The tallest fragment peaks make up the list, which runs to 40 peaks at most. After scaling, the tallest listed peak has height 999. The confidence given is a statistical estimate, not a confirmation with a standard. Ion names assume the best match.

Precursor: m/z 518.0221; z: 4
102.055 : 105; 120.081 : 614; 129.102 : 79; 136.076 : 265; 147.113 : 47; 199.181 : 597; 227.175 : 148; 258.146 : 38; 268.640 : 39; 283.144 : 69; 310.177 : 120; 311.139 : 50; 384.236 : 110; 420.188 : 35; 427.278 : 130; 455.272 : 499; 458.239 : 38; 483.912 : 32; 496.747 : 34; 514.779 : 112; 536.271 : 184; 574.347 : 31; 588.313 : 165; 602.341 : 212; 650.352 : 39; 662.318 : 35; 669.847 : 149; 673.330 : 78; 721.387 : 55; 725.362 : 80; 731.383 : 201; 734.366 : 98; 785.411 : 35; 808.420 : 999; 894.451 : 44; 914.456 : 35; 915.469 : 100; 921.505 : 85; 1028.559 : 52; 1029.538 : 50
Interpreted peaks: 147.113 [y1 +K], 310.177 [y2 +Y], 536.271 [y4 +PE], 268.640 [y4^2+], 673.330 [y5 +H], 915.469 [y7 +NK], 458.239 [y7^2+], 1028.559 [y8 +L], 514.779 [y8^2+], 588.313 [y9^2+ +F], 669.847 [y10^2+ +Y], 734.366 [y11^2+ +E], 384.236 [b3 +RLN], 455.272 [b4 +A], 602.341 [b5 +F], 731.383 [b6 +E], 894.451 [b7 +Y], 129.102 [y1-18], 725.362 [y11-18^2+], 427.278 [a4], 574.347 [a5], 283.144 [int. YF-28], 311.139 [int. YF], 102.055 [imm(E)], 120.081 [imm(F)], 136.076 [imm(Y)]
Rank 1: RLNAFEYFLNKHPEYK
Certainty: 99%
Modifications: none
Chemical formula: C98H141N25O25
Monoisotopic mass: 2068.0530 Da
Mass error: +3.0 ppm
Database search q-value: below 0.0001
Organism: Cellulophaga lytica
Residues whose order the peaks leave open: R1-N3, N10-K11, P13-E14
Likely co-fragmented peptide: LISANFLEK, charge 2, m/z 517.80; its peaks: 227.175 [b2], 650.352 [y5], 721.387 [y6], 808.420 [y7], 921.505 [y8]

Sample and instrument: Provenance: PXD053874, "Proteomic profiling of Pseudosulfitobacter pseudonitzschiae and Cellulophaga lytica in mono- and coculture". The study's record names Cellulophaga lytica and Pseudosulfitobacter pseudonitzschiae. Cells harvested from RMAR agar plates, lysed in SDS/DTT buffer by sonication, digested using protein aggregation capture on microparticles; nano-LC (nLC1000) Orbitrap Exploris 480 data-dependent MS/MS, label-free quantification with MaxQuant. The protein sample was treated with trypsin for digestion. Instrument used: Orbitrap Exploris 480. Fragmentation used: HCD.